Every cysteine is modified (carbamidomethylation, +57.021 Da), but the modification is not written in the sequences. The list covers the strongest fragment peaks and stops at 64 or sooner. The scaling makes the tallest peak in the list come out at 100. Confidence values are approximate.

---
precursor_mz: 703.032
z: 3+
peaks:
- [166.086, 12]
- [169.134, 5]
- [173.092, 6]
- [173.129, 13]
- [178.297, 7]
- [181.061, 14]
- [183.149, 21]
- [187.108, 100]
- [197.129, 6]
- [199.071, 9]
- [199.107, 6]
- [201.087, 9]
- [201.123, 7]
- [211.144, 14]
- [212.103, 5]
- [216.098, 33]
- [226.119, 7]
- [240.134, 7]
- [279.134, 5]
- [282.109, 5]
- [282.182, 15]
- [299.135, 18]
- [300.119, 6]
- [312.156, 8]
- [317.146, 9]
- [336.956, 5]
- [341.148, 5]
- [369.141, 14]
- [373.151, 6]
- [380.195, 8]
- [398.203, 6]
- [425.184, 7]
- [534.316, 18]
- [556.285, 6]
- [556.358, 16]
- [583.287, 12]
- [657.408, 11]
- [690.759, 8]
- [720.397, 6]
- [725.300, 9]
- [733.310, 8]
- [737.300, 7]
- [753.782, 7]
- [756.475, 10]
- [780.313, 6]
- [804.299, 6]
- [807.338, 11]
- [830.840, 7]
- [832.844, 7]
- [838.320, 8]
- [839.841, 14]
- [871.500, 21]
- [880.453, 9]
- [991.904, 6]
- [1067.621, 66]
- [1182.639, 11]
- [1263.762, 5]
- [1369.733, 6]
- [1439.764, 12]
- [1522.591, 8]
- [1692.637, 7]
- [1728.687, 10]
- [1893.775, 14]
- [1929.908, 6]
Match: EAADAPIAWDPVDVTPVKGR (prob. 0.90)
Mods: none
Intensity explained: 31%
Bond coverage: 8 of 19
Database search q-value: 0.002
Protein: Probable isocitrate dehydrogenase [NAD] subunit alpha, mitochondrial (idha-1, Q93714)
Organism: Caenorhabditis elegans
Neutral mass: 2106.074 Da
Order taken from the database: E1-A2, A3-I7, A8-W9, P11-V12, P16-R20
Peak labels:
1067.62  y10
871.50  y8
534.32  y10²⁺
556.36  y5
282.18  internal API
369.14  b4-H2O
583.29  internal PIAWD
1439.76  y13
657.41  y6
1182.64  y11
756.48  y7
201.09  b2
312.16  internal DPV
373.15  internal AWD
173.09  a2

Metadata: The biological material was derived from Caenorhabditis elegans. The study asks whether the disordered C-terminal domain of the synaptonemal complex protein SYP-4 carries phosphorylation sites that regulate meiotic crossovers in C. elegans. HA-tagged SYP-4 was immunoprecipitated from meiotic nuclei of synchronised young adults (three biological replicates; two trypsin-digested, one chymotrypsin-digested) and analysed for phosphosites. There are no treatment or genotype comparisons. Conditions of this sample: strain: syp-4::ha(ie29); gfp::cosa-1(meIs8); genotype: HA-tagged SYP-4, GFP-tagged COSA-1; material: meiotic nuclei from germline; time: young adult (48 hours after L1); medium: peptone-enriched nematode growth medium with E. coli OP50; treatment: bait: anti-HA antibody (SYP-4::HA); extract: anti-HA immunoprecipitation, in-gel digestion. The proteins underwent chymotrypsin digestion.